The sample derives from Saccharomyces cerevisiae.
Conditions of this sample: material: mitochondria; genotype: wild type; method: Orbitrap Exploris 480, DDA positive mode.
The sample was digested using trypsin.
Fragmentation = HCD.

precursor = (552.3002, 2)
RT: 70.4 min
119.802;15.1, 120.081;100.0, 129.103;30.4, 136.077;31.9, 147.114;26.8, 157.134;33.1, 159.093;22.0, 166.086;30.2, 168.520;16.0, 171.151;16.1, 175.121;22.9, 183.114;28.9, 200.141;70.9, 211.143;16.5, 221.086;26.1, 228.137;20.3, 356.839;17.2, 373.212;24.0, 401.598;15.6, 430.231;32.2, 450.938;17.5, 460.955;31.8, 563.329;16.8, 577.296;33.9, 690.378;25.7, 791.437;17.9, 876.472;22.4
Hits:
1. NLWLFGPEK (99%)
Modifications: none | Molecular formula: C54H78N12O13 | Monoisotopic mass: 1102.5811 Da | Error: +4.3 ppm | Share of listed intensity explained: 54% | Bond coverage: 6 of 8 | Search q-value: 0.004 | From protein: Branched-chain-amino-acid aminotransferase, mitochondrial (BAT1, P38891) | Location: 242-250 | Termini: one end was not made by the enzyme
Assignments: immonium F = 120.081 | y1-H2O = 129.103 | y1 = 147.114 | immonium W = 159.093 | a2 = 200.141 | b2 = 228.137 | y3 = 373.212 | y4 = 430.231 | y5 = 577.296 | y6 = 690.378 | y7 = 876.472